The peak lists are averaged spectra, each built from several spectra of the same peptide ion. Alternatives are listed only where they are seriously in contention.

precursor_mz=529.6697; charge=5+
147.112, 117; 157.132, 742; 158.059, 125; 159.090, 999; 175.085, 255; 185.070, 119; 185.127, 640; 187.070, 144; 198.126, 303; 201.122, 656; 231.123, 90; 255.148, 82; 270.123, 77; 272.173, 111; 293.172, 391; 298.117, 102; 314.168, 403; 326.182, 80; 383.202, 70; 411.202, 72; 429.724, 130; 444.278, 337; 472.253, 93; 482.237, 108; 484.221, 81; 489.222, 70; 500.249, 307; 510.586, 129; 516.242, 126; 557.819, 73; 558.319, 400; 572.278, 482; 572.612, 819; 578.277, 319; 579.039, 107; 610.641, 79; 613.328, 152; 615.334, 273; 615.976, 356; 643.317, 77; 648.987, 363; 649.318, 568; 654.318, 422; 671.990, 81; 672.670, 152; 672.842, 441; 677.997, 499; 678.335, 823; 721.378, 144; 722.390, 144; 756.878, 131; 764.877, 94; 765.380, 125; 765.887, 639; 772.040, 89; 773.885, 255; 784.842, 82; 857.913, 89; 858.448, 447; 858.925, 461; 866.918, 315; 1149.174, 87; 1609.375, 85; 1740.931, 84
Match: ALEWLADIW(+15.99)WDDKKHYNPSLK - 60% / ALEWLADIWW(+15.99)DDKKHYNPSLK - 35%
Identified fragments for the first candidate:
147.11  y(1)
157.13  a(2)
159.09  imm. W
185.13  b(2)
187.07  int. AD
201.12  int. SL
314.17  b(3)
429.72  y(7)++
444.28  y(4)
472.25  a(4)
482.24  b(4)-H2O
500.25  b(4)
557.82  y(9)++
558.32  y(5)
578.28  y(13)+++
613.33  b(5)
615.33  y(10)++
615.98  y(14)+++
654.32  y(15)+++
672.84  y(11)++
678.00  y(16)+++
678.34  y(16)+++ M+1
721.38  y(6)
756.88  y(12)-H2O++
765.89  y(12)++
857.91  y(13)-H2O++
858.45  y(7)
866.92  y(13)++

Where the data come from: Fragmentation method: HCD.